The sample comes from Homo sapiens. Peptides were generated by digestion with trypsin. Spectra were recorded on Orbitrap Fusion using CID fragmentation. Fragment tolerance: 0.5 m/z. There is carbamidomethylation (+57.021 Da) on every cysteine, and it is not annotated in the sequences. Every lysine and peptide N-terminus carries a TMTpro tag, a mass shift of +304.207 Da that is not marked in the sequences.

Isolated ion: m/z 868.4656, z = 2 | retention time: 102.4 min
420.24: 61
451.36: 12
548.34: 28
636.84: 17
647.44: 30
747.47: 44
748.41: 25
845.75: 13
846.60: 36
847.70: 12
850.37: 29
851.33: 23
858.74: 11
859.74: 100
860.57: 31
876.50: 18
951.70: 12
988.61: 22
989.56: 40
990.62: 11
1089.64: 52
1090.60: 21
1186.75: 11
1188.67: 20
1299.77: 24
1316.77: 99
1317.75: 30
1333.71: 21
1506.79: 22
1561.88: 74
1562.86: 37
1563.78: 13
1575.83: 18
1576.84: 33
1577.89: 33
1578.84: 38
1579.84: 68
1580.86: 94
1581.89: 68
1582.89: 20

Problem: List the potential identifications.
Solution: DQVTQLSQELDR
Match confidence: 0.99
Other contenders: none found

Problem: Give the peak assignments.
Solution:
859.74: precursor-H2O^2
1316.77: y11
1561.88: b11
420.24: b1
1089.64: y9
747.47: y6
989.56: b6
1562.86: b11 13C
647.44: b3
1317.75: y11 13C
548.34: b2
1299.77: y11-NH3
988.61: y8
1333.71: b9
1090.60: y9 13C
1188.67: y10
876.50: b5
1186.75: b8-H2O
990.62: b6 13C

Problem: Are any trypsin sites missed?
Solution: None.

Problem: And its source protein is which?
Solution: Progesterone-induced-blocking factor 1 (PIBF1, Q8WXW3), residues 603 to 614.